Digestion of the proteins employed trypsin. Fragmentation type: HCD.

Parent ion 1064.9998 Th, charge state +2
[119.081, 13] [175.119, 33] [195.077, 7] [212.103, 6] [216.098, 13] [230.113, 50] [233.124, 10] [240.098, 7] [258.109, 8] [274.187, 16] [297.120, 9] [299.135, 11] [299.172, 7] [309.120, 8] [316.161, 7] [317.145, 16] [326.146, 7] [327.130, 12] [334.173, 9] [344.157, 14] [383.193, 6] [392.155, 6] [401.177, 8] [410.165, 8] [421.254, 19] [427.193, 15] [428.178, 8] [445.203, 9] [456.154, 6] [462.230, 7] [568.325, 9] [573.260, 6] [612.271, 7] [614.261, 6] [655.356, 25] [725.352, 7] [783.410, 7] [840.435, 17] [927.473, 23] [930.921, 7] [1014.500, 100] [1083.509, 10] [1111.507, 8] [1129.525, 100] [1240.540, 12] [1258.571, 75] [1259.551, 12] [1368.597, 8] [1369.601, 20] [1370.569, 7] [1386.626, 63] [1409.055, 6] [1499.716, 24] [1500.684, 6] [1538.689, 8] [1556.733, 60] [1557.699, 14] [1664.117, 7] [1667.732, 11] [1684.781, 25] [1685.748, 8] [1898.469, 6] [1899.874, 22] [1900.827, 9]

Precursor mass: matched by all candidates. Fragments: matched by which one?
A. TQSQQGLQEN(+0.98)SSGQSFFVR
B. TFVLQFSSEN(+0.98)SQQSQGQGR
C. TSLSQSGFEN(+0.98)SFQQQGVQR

A; TQSQQGLQEN(+0.98)SSGQSFFVR.

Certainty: 99%
Fragment annotation:
175.119: y1
212.103: b2-H2O
216.098: internal QS
230.113: b2
240.098: internal QE-H2O
258.109: internal QE
274.187: y2
299.135: b3-H2O
299.172: internal QGL
317.145: b3
326.146: internal QSQ-H2O
344.157: internal QSQ
401.177: internal SQQG
421.254: y3
427.193: b4-H2O
428.178: b4-NH3
445.203: b4
568.325: y4
573.260: b5
612.271: b6-H2O
655.356: y5
725.352: b7-H2O
783.410: y6
840.435: y7
927.473: y8
1014.500: y9
1111.507: y10-H2O
1129.525: y10
1258.571: y11
1369.601: y12-NH3
1386.626: y12
1499.716: y13
1556.733: y14
1684.781: y15
1899.874: y17